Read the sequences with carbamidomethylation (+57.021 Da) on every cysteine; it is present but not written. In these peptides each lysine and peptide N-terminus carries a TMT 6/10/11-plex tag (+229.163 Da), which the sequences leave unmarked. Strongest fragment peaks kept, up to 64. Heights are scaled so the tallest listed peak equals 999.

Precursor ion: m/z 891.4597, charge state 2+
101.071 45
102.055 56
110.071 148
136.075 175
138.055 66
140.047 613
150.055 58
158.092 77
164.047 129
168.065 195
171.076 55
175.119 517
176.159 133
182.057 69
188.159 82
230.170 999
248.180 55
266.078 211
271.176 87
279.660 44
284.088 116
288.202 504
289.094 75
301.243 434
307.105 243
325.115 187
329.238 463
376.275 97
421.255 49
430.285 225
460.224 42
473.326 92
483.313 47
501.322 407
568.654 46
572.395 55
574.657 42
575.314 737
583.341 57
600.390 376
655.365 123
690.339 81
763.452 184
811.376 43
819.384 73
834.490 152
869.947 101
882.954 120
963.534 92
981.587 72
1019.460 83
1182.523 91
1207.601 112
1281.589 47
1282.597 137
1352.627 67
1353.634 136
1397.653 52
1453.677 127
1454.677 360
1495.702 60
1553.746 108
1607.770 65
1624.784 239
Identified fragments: 175.12 (y1 +R), 288.20 (y2 +I), 575.31 (y5 +GTE), 690.34 (y6 +D), 819.38 (y7 +E), 1019.46 (y9 +AE), 1182.52 (y10 +Y), 1281.59 (y11 +V), 1352.63 (y12 +A), 1453.68 (y13 +T), 329.24 (b1 +V), 430.29 (b2 +T), 501.32 (b3 +A), 600.39 (b4 +V), 763.45 (b5 +Y), 834.49 (b6 +A), 963.53 (b7 +E), 1207.60 (b9 +ED), 158.09 (y1-NH3), 271.18 (y2-NH3), 483.31 (b3-H2O), 301.24 (a1), 473.33 (a3), 572.40 (a4), 102.06 (imm(E)), 136.08 (imm(Y)), 230.17 (intact tag)
Leading candidate: VTAVYAEEDGTEIR
Match confidence: 99%
Mods: only the fixed ones
Chemical formula: C74[13C]4H125N18[15N]O28
Backbone bonds with an ion: 11 of 13
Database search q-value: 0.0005
Protein match: Structural maintenance of chromosomes protein (NEMVEDRAFT_v1g237840, A7RFF3)
Protein positions: 80-93
Residues the ladder does not order: G10-E12

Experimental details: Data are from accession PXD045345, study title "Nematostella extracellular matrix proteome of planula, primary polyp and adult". This one is from Nematostella vectensis. Proteins were proteolysed with trypsin. Recorded on Q Exactive.